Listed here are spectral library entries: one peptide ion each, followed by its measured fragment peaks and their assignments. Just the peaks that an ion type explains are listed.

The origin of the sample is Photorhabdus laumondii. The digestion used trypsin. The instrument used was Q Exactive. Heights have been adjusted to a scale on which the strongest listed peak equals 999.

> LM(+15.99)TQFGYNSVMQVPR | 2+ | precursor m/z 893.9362
136.076 62 immonium Y
175.119 130 y1
197.129 77 b2-CH4SO
212.103 67 int TQ-H2O
230.114 223 int TQ
231.080 25 int M(+15.99)T-H2O
248.140 20 int QF-CO
249.091 57 int M(+15.99)T
255.145 67 y2-NH3
261.127 543 b2
272.172 918 y2
276.134 20 int QF
298.176 62 b3-CH4SO
318.149 20 int SVM
344.164 118 b3-H2O
359.177 38 int VMQ
362.174 196 b3
371.240 269 y3
426.237 26 b4-CH4SO
446.210 28 int SVMQ
472.223 112 b4-H2O
482.274 21 y4-NH3
490.232 121 b4
496.221 22 int QFGY
499.299 181 y4
524.217 48 int M(+15.99)TQF
573.302 43 b5-CH4SO
609.310 47 a5
613.309 21 y5-NH3
619.291 40 b5-H2O
630.340 402 y5
637.302 81 b5
649.321 29 y11^2
676.315 22 b6-H2O
704.345 36 y12-H2O^2
704.846 52 y12-H2O^2+i
729.411 137 y6
754.870 47 y13-H2O^2
755.368 52 y13-NH3^2
793.391 21 b7-CH4SO
816.440 288 y7
839.374 23 b7-H2O
857.387 19 b7
861.937 68 prec-CH4SO^2
884.934 24 prec-H2O^2
885.435 45 prec-H2O^2+i
930.484 455 y8
1076.524 25 y9-NH3
1093.546 250 y9
1132.562 23 y10-H2O
1133.546 56 y10-NH3
1150.569 999 y10
1280.621 45 y11-NH3
1297.638 763 y11
1408.666 59 y12-NH3
1425.698 182 y12
1509.725 47 y13-NH3
1526.744 480 y13
ID confidence: 99%

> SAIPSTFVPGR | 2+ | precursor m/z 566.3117
86.097 999 immonium L/I
120.081 43 immonium F
131.082 57 a2
157.097 89 int PS-CO
159.077 164 b2
167.082 28 int PS-H2O
175.119 49 y1
185.092 155 int PS
231.114 17 int TF-H2O
249.123 11 int TF
268.129 72 int PST-H2O
272.161 72 b3
286.140 38 int PST
312.167 34 y3-NH3
329.193 221 y3
329.687 83 y6-H2O^2
421.729 43 y8-H2O^2
428.262 108 y4
430.735 433 y8^2
433.210 38 int PSTF
487.278 28 y9^2
532.277 33 int PSTFV
575.331 149 y5
658.364 10 y6-H2O
676.378 217 y6
745.400 18 y7-H2O
763.410 249 y7
842.455 22 y8-H2O
860.463 787 y8
ID confidence: 99%